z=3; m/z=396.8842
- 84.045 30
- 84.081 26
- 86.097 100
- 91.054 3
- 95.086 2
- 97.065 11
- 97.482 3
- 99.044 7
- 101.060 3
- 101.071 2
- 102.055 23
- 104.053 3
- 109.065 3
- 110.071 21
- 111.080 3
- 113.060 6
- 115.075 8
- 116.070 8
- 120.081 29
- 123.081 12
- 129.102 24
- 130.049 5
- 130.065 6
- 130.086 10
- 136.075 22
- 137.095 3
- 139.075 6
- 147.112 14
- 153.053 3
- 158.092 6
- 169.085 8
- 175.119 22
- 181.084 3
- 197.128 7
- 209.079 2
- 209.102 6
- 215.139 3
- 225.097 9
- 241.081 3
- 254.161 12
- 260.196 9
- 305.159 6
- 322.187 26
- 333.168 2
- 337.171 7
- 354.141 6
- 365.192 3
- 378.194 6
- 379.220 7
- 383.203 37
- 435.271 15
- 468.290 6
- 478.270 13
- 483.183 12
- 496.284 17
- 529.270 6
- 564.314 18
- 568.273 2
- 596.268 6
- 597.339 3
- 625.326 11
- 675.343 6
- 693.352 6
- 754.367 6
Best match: RPELEEIFR (secure)
Calculated monoisotopic mass: 1187.6299 Da | Error: +0.8 ppm | Cleavages seen: 7 of 8 | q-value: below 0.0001 | Species: Mus musculus | Neutral mass: 1187.631 Da
What each peak is:
  84.045 imm E-H2O
  86.097 imm L/I
  102.055 imm E
  120.081 imm F
  158.092 y1-NH3
  175.119 y1
  254.161 b2
  305.159 y2-NH3
  322.187 y2
  365.192 b3-H2O
  383.203 b3
  435.271 y3
  468.290 a4
  478.270 b4-H2O
  496.284 b4
  564.314 y4
  625.326 b5
  675.343 y5-H2O
  693.352 y5
  754.367 b6

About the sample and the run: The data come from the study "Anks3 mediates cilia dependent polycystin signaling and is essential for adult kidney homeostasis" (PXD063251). The sample was obtained from Mus musculus. Sample conditions: strain: Pkd1 flox/flox; Pax8rtTA; TetOCre; material: primary kidney cell culture; extract: anti-Anks3 immunoprecipitate, 75 kDa gel band. Digested with trypsin. The mass spectrometer was Q Exactive Plus.